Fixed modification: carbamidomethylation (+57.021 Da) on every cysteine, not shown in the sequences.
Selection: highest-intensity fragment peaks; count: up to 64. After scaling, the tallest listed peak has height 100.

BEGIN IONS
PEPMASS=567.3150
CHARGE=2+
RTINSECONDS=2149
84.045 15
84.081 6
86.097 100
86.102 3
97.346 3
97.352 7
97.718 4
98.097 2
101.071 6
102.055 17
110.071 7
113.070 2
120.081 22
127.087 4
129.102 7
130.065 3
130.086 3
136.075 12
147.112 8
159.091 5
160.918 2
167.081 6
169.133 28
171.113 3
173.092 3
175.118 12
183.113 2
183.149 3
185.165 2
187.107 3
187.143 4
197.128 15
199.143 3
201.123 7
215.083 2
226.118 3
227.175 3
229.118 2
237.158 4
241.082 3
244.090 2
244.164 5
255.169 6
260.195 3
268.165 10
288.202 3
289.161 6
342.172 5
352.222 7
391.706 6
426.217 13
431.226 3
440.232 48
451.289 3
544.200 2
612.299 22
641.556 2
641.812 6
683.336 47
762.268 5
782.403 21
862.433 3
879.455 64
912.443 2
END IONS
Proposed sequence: (+27.99)-ILPVAWHNR [likely, 75%]
Neutral mass: 1132.615 Da
Annotated peaks: 86.097 Imm-L/I | 110.071 Imm-H | 159.091 Imm-W | 169.133 internal PV-CO | 171.113 internal VA | 175.118 y1 | 197.128 internal PV | 227.175 a2 | 237.158 b2-H2O | 255.169 b2 | 268.165 internal PVA | 289.161 y2 | 342.172 y5++ | 352.222 b3 | 391.706 y6++ | 426.217 y3 | 440.232 y7++ | 451.289 b4 | 612.299 y4 | 683.336 y5 | 782.403 y6 | 862.433 y7-NH3 | 879.455 y7

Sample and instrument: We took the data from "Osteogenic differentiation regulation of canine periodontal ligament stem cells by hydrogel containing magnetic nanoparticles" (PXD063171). The origin of the sample is Canis lupus lupus. Sample conditions: material: periodontal ligament stem cells. The protein sample was treated with trypsin for digestion. For these measurements the instrument was Q Exactive.